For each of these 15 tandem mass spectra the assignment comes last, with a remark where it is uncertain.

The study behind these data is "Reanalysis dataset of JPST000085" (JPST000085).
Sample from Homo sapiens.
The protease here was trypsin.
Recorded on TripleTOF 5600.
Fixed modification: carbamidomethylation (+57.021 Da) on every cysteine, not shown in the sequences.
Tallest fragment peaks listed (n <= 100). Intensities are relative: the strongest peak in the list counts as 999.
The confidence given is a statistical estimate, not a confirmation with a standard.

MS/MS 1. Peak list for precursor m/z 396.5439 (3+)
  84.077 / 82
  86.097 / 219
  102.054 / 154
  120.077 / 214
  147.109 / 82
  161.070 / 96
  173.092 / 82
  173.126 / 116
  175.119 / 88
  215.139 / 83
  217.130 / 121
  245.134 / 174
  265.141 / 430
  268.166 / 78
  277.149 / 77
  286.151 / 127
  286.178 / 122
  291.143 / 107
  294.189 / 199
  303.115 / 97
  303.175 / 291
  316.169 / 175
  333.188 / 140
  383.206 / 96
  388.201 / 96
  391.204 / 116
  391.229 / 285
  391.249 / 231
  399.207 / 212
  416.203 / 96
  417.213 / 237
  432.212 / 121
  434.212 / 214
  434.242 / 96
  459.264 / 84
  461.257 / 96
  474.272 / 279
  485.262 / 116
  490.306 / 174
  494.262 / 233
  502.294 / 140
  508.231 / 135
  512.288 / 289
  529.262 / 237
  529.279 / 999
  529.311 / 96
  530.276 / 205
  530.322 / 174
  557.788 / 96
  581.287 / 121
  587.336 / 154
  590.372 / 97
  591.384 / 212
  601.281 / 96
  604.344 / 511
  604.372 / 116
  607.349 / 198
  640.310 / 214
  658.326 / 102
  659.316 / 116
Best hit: MLATLEPEQR (high)
Share of listed intensity explained: 39% | Bonds covered: 8 of 9 | Stretches of unproven order: M1-L2
Annotation: 86.10 -> L/I immonium | 102.05 -> E immonium | 175.12 -> y1 | 245.13 -> b2 | 265.14 -> y4++ | 268.17 -> int(LAT-H2O) | 286.15 -> y2-NH3 | 286.18 -> int(LAT) | 303.18 -> y2 | 316.17 -> b3 | 399.21 -> b4-H2O | 417.21 -> b4 | 432.21 -> y3 | 512.29 -> b5-H2O | 529.28 -> y4 | 640.31 -> y5-H2O | 658.33 -> y5

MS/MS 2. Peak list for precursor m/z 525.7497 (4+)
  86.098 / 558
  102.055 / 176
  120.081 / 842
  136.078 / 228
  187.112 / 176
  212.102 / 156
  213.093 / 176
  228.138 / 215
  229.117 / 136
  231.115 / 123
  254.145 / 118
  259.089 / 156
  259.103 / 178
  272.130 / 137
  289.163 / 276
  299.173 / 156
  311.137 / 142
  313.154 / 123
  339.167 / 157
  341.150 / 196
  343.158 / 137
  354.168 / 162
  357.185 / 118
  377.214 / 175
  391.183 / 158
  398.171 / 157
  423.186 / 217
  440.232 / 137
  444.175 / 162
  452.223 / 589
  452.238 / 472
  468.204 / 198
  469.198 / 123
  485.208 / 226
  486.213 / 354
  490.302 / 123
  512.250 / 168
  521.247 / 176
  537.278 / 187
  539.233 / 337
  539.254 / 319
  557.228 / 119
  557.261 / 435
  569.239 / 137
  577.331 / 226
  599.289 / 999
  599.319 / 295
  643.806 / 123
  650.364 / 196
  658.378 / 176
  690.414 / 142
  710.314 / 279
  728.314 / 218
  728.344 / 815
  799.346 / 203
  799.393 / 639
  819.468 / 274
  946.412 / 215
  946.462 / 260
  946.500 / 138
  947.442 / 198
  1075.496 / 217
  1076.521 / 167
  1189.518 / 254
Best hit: EELNAISGPNEFAEFYNR (very high)
Share of listed intensity explained: 51% | Bonds covered: 10 of 17 | Stretches of unproven order: L3-N4, I6-G8, E11-A13, N17-R18
Annotation: 86.10 -> L/I immonium | 102.06 -> a1 | 120.08 -> F immonium | 136.08 -> Y immonium | 212.10 -> int(PN) | 259.09 -> b2 | 272.13 -> y2-NH3 | 289.16 -> y2 | 299.17 -> int(LNA) | 311.14 -> int(FY) | 354.17 -> b3-H2O | 391.18 -> y6-H2O++ | 452.22 -> y3 | 468.20 -> b4-H2O | 469.20 -> b4-NH3 | 486.21 -> b4 | 521.25 -> precursor-H2O++++ | 539.25 -> b5-H2O | 557.26 -> b5 | 599.29 -> y4 | 643.81 -> y10++ | 710.31 -> y5-H2O | 728.34 -> y5 | 1075.50 -> y8 | 1189.52 -> y9

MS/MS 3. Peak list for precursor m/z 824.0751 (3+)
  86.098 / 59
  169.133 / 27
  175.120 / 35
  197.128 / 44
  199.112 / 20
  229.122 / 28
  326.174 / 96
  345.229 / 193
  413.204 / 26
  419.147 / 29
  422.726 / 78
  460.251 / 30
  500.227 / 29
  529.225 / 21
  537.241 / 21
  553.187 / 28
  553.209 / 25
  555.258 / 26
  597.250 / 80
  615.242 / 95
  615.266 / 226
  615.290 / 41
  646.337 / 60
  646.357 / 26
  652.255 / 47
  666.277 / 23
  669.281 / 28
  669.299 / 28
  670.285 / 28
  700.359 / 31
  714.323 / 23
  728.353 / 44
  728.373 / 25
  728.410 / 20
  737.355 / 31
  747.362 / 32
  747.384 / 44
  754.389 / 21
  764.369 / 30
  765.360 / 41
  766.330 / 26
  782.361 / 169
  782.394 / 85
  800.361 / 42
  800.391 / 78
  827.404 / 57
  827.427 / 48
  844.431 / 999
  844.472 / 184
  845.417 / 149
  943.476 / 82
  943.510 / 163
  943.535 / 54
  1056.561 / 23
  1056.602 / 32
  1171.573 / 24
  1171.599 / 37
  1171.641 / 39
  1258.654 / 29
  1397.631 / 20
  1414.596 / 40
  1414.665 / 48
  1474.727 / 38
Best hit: VENGEGTIPVESSDIVPTWDGIR (very high)
Share of listed intensity explained: 64% | Bonds covered: 14 of 22 | Stretches of unproven order: V1-E2, N3-E5, G6-I8, P9-V10, E11-S12, G21-I22
Annotation: 86.10 -> L/I immonium | 169.13 -> int(PV-CO) | 175.12 -> y1 | 197.13 -> int(PV) | 229.12 -> b2 | 326.17 -> int(PVE) | 345.23 -> y3 | 413.20 -> int(PVES) | 419.15 -> int(ESSD) | 422.73 -> y7++ | 460.25 -> y4 | 529.23 -> b5 | 615.27 -> int(PVESSD) | 646.34 -> y5 | 669.28 -> b7-H2O | 670.29 -> b7-NH3 | 747.38 -> y6 | 782.36 -> b8-H2O | 800.39 -> b8 | 827.40 -> y7-NH3 | 827.43 -> y15-NH3++ | 844.43 -> y7 | 943.51 -> y8 | 1056.60 -> y9 | 1171.60 -> y10 | 1258.65 -> y11 | 1397.63 -> b14-NH3 | 1414.67 -> b14 | 1474.73 -> y13

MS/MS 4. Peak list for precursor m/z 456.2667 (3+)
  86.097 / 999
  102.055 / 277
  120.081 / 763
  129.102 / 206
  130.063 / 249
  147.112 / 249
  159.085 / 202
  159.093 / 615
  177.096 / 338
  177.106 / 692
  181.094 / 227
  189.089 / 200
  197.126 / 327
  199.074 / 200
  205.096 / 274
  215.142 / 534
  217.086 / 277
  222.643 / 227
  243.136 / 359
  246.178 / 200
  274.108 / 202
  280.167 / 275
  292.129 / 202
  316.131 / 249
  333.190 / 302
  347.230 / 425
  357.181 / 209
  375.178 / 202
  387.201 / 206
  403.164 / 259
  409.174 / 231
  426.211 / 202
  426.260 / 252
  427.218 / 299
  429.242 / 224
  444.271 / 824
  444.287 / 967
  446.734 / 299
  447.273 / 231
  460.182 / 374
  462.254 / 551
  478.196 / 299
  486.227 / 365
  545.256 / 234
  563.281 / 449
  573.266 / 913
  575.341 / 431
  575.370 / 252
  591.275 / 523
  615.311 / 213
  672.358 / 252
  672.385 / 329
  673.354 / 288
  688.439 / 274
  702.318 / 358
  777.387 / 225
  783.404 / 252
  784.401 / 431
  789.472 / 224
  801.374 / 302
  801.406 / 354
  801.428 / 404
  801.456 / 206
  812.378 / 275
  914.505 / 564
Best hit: LTVYTTLIDVTK (very high)
Share of listed intensity explained: 17% | Bonds covered: 6 of 11 | Stretches of unproven order: L1-T2, V3-T5, T6-L7, V10-T11
Annotation: 86.10 -> L/I immonium | 129.10 -> y1-H2O | 147.11 -> y1 | 197.13 -> b2-H2O | 215.14 -> b2 | 347.23 -> y3 | 462.25 -> y4 | 575.34 -> y5 | 789.47 -> y7

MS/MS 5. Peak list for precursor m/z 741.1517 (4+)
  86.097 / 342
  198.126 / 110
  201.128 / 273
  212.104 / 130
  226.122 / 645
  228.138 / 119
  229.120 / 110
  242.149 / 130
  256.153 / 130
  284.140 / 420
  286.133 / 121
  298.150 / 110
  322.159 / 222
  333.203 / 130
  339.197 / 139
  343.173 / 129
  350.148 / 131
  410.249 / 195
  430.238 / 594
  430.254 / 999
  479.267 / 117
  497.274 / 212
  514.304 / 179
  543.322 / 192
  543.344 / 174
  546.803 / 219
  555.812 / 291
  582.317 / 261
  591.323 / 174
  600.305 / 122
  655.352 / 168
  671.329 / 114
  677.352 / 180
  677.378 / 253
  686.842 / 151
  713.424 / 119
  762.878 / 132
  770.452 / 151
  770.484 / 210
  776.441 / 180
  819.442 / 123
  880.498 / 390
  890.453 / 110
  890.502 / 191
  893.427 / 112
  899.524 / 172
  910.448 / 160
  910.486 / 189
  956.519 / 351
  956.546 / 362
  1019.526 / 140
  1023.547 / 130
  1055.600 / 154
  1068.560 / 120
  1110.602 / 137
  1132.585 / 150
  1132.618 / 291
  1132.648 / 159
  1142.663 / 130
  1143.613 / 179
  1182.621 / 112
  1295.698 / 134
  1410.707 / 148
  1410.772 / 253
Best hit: NPSFKPAPALSAAGTPQLASVGEGAVIPWK (high)
Share of listed intensity explained: 28% | Bonds covered: 13 of 29 | Stretches of unproven order: N1-P2, S3-A9, A13-G14, P16-S20, G22-E23, A25-V26, P28-K30
Annotation: 86.10 -> L/I immonium | 212.10 -> b2 | 430.24 -> y3 | 497.27 -> int(PQLAS) | 543.32 -> y4 | 546.80 -> b11-H2O++ | 582.32 -> b12-H2O++ | 591.32 -> b12++ | 655.35 -> b14++ | 713.42 -> y6 | 770.45 -> y7 | 776.44 -> y15++ | 910.49 -> b9 | 956.52 -> y9 | 1023.55 -> b10 | 1055.60 -> y10 | 1110.60 -> b11

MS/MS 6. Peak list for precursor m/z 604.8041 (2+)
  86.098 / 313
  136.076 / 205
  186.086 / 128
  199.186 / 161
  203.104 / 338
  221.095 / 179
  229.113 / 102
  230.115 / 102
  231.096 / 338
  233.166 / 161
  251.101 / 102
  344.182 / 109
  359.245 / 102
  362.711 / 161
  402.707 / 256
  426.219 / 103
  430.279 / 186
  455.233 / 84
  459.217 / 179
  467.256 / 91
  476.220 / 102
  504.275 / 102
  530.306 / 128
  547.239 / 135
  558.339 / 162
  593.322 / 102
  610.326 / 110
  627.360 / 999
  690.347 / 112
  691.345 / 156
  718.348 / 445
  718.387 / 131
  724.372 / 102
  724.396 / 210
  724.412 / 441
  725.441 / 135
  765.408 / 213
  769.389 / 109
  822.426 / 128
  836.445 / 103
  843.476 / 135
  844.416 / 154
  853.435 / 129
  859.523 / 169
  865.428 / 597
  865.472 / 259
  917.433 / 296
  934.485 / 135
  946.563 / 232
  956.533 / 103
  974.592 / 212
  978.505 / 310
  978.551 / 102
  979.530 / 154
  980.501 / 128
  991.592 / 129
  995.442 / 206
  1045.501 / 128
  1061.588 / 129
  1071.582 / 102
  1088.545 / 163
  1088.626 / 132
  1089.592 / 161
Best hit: TELFCQALAR (very high)
Share of listed intensity explained: 21% | Bonds covered: 5 of 9 | Stretches of unproven order: T1-E2, F4-C5, L8-R10
Annotation: 86.10 -> L/I immonium | 203.10 -> a2 | 231.10 -> b2 | 344.18 -> b3 | 359.25 -> y3 | 430.28 -> y4 | 558.34 -> y5 | 865.43 -> y7 | 978.51 -> y8

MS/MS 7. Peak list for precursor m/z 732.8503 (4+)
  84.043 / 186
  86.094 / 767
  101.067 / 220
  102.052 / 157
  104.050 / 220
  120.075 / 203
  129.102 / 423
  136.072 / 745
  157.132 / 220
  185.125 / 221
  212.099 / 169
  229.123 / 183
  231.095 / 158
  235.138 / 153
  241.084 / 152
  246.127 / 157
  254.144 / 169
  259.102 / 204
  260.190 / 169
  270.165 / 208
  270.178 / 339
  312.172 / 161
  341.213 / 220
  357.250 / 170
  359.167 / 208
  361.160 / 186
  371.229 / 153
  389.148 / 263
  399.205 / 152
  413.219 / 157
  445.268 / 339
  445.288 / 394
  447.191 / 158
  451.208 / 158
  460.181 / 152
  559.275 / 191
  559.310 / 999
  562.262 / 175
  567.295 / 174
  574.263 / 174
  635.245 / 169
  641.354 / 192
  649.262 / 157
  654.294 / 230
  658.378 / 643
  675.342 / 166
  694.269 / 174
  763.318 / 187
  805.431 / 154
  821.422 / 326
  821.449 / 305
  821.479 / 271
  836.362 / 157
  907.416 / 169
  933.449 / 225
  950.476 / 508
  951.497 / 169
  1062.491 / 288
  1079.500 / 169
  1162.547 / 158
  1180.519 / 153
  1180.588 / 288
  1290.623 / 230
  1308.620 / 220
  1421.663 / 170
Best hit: GVLACLDGYMNIALEQTEEYVNGQLK (high)
Share of listed intensity explained: 48% | Bonds covered: 9 of 25 | Stretches of unproven order: G1-L3, C5-E15, Q16-E18, G23-Q24, L25-K26
Annotation: 84.04 -> E-H2O immonium | 86.09 -> L/I immonium | 104.05 -> M immonium | 129.10 -> a2 | 136.07 -> Y immonium | 260.19 -> y2 | 270.18 -> b3 | 341.21 -> b4 | 359.17 -> int(MNI) | 371.23 -> y3-NH3 | 445.27 -> y4 | 460.18 -> int(ACLD) | 559.31 -> y5 | 641.35 -> y6-NH3 | 658.38 -> y6 | 821.45 -> y7 | 933.45 -> y8-NH3 | 950.48 -> y8 | 1062.49 -> y9-NH3 | 1162.55 -> y10-H2O | 1290.62 -> y11-H2O | 1308.62 -> y11

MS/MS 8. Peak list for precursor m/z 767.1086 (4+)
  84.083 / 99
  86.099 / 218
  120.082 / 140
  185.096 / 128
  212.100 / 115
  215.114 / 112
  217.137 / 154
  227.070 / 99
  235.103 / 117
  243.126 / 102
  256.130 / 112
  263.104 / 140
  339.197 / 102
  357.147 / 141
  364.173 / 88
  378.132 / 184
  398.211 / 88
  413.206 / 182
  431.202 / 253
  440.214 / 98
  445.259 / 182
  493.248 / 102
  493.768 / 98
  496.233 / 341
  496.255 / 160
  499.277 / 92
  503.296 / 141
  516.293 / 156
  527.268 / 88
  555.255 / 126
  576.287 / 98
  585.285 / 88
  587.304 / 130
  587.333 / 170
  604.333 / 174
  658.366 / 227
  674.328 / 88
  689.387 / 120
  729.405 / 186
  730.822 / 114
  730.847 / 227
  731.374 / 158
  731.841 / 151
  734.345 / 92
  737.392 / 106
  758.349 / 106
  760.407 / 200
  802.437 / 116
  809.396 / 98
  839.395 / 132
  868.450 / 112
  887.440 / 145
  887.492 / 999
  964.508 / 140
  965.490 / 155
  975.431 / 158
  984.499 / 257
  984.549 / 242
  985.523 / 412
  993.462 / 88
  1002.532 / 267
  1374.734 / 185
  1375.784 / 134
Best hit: (+42.01)-SDFDSNPFADPDLNNPFKDPSVTQVTR (low)
Annotation: 86.10 -> L/I immonium | 120.08 -> F immonium | 227.07 -> b2-H2O | 378.13 -> int(DFD) | 440.21 -> int(PDLN) | 493.25 -> y9-NH3++ | 503.30 -> y4 | 587.30 -> y5-NH3 | 604.33 -> y5 | 887.49 -> y8 | 964.51 -> y17++ | 984.50 -> y9-H2O | 1002.53 -> y9 | 1374.73 -> y12

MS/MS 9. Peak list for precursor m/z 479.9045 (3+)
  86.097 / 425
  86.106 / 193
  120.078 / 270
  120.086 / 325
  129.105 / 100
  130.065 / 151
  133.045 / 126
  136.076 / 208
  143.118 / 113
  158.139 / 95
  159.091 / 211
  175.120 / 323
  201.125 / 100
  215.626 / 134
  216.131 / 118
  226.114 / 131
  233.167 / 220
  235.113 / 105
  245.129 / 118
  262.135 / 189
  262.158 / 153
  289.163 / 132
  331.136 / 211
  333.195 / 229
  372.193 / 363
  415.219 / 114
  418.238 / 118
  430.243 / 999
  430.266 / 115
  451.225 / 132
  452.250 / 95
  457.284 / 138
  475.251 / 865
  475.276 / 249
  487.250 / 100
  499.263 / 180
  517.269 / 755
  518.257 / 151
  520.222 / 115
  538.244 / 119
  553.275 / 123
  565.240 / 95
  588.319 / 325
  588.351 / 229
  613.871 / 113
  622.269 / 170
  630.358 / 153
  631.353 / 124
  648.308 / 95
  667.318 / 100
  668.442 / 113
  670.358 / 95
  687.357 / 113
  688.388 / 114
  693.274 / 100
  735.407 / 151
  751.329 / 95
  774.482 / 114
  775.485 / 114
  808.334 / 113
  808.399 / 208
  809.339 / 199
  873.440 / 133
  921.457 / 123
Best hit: YACGLWGLSPASR (very high)
Share of listed intensity explained: 33% | Bonds covered: 6 of 12 | Stretches of unproven order: Y1-L5, P10-S12
Annotation: 86.10 -> L/I immonium | 133.05 -> C(cam) immonium | 136.08 -> Y immonium | 159.09 -> W immonium | 175.12 -> y1 | 215.63 -> y4++ | 245.13 -> y2-NH3 | 430.24 -> y4 | 499.26 -> y5-H2O | 517.27 -> y5 | 565.24 -> b5 | 630.36 -> y6 | 670.36 -> y7-NH3 | 751.33 -> b6 | 808.33 -> b7

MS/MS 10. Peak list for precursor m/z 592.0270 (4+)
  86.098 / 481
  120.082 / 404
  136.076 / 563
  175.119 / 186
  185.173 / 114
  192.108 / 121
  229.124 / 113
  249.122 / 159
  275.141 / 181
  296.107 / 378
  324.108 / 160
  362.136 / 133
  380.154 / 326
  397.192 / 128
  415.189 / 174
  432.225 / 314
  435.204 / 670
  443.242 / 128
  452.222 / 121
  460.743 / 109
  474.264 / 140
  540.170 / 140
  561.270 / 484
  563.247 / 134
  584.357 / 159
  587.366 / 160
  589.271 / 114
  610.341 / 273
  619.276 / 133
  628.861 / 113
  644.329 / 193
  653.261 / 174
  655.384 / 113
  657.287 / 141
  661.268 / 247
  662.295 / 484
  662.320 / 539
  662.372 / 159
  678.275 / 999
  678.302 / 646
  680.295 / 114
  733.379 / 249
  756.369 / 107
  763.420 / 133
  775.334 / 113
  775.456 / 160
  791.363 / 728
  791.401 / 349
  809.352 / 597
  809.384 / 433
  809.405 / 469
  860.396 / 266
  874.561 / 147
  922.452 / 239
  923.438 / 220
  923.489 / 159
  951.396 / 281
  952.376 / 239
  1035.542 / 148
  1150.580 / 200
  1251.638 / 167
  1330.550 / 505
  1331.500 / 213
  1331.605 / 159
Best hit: RYDQDLCYTDILFTEQER (very high)
Share of listed intensity explained: 48% | Bonds covered: 14 of 17 | Stretches of unproven order: R1-D3, Q16-E17
Annotation: 86.10 -> L/I immonium | 120.08 -> F immonium | 136.08 -> Y immonium | 175.12 -> y1 | 249.12 -> int(FT) | 415.19 -> y3-NH3 | 432.23 -> y3 | 435.20 -> b3 | 561.27 -> y4 | 563.25 -> b4 | 661.27 -> b5-NH3 | 662.32 -> y5 | 678.28 -> b5 | 791.36 -> b6 | 809.38 -> y6 | 922.45 -> y7 | 951.40 -> b7 | 1035.54 -> y8 | 1150.58 -> y9 | 1251.64 -> y10 | 1330.55 -> b10

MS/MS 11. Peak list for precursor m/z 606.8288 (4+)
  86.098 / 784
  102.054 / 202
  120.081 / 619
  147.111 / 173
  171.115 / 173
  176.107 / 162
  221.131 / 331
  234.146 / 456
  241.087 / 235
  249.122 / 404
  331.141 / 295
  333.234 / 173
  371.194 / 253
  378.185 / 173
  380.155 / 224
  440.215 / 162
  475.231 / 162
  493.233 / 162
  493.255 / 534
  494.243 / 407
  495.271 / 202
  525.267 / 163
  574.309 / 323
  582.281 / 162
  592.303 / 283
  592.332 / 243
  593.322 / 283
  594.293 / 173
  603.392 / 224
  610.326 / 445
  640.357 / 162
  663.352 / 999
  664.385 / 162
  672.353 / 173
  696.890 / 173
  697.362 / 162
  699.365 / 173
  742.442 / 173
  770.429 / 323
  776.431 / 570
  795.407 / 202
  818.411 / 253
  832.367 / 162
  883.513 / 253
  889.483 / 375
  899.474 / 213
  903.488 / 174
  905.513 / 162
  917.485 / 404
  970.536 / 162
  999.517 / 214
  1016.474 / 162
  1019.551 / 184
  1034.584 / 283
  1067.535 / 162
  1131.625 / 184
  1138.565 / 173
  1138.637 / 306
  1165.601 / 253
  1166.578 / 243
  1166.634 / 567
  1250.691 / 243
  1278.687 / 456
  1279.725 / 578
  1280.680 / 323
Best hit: FTFAATRPSSVLIEQLAVCVSK (high)
Share of listed intensity explained: 39% | Bonds covered: 9 of 21 | Stretches of unproven order: F1-T2, F3-R7, P8-V11, I13-Q15, V18-V20
Annotation: 86.10 -> L/I immonium | 102.05 -> E immonium | 120.08 -> F immonium | 147.11 -> y1 | 221.13 -> a2 | 234.15 -> y2 | 249.12 -> b2 | 331.14 -> int(AVC) | 378.19 -> b3-H2O | 475.23 -> y4-H2O | 574.31 -> y5-H2O | 592.30 -> y5 | 663.35 -> y6 | 776.43 -> y7 | 795.41 -> b7 | 970.54 -> y18-H2O++ | 1165.60 -> b11 | 1250.69 -> a12 | 1278.69 -> b12

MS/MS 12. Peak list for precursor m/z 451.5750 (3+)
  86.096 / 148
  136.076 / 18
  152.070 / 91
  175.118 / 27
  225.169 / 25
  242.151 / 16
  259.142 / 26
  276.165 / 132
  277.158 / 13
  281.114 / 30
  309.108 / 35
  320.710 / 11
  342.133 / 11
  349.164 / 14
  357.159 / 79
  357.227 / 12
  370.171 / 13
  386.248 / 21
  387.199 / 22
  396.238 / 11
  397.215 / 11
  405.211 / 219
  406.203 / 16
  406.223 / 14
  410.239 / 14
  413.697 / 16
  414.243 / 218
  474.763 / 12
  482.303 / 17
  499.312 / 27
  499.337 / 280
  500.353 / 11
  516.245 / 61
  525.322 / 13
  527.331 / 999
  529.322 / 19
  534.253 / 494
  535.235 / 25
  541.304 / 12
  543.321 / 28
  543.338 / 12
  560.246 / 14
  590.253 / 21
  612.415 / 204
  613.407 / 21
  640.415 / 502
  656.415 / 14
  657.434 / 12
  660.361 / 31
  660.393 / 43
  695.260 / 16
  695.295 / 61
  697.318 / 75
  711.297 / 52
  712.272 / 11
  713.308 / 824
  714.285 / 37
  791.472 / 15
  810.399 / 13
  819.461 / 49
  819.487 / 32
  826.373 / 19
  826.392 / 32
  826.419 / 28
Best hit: not identified

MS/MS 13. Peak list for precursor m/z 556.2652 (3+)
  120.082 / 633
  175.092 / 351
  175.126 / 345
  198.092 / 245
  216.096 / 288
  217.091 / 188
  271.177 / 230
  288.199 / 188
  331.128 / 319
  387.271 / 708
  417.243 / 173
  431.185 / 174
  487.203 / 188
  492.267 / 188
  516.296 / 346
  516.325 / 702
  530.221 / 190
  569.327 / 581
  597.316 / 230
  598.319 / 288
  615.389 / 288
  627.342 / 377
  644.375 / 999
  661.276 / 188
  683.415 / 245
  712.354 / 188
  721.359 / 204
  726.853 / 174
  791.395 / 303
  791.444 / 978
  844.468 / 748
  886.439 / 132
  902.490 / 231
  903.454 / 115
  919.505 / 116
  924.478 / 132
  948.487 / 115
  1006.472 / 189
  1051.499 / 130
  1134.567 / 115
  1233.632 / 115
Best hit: AMSQDGASQFQEVIR (high)
Share of listed intensity explained: 37% | Bonds covered: 4 of 14 | Stretches of unproven order: A1-S8, Q11-E12, V13-R15
Annotation: 120.08 -> F immonium | 175.09 -> a2 | 271.18 -> y2-NH3 | 331.13 -> int(SQD) | 387.27 -> y3 | 627.34 -> y5-NH3 | 644.38 -> y5 | 791.44 -> y6 | 919.51 -> y7

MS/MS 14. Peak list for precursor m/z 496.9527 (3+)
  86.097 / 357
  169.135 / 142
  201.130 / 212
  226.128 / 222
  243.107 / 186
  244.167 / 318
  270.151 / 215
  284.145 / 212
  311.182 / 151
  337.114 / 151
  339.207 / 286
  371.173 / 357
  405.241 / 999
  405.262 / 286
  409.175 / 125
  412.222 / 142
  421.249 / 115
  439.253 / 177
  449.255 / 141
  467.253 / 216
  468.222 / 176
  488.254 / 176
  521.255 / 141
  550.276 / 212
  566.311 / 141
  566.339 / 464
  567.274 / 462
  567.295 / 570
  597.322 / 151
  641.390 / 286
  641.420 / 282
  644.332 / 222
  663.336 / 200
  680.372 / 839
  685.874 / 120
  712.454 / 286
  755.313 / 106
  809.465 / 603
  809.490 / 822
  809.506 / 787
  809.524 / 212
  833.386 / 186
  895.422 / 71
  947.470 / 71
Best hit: NQQPVLPAGLQVPK (very high)
Share of listed intensity explained: 41% | Bonds covered: 7 of 13 | Stretches of unproven order: N1-Q2, P7-A8, G9-V12, P13-K14
Annotation: 86.10 -> L/I immonium | 243.11 -> b2 | 244.17 -> y2 | 371.17 -> b3 | 405.24 -> y8++ | 468.22 -> b4 | 567.30 -> b5 | 641.39 -> y6 | 663.34 -> b6-NH3 | 680.37 -> b6 | 809.49 -> y8

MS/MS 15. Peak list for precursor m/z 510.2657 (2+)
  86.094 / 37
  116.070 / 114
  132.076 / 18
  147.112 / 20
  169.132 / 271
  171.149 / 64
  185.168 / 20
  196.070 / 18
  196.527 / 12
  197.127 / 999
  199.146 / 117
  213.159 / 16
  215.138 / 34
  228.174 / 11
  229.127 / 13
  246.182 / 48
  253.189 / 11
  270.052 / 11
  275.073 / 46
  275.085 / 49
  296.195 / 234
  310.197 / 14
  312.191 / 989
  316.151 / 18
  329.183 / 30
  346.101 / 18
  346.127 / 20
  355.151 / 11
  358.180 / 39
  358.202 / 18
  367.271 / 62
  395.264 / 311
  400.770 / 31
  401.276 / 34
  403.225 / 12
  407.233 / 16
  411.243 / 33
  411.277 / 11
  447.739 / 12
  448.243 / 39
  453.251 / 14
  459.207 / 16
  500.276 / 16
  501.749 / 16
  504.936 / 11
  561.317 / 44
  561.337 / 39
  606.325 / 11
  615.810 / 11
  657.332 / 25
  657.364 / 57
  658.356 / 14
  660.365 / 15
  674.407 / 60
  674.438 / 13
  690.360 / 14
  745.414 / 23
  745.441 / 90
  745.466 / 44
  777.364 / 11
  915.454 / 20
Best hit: NCAIISDVK (high)
Share of listed intensity explained: 9% | Bonds covered: 6 of 8 | Stretches of unproven order: N1-C2, S6-D7
Annotation: 86.09 -> L/I immonium | 147.11 -> y1 | 246.18 -> y2 | 275.09 -> b2 | 448.24 -> y4 | 459.21 -> b4 | 501.75 -> precursor-NH3++ | 561.32 -> y5 | 674.41 -> y6 | 745.44 -> y7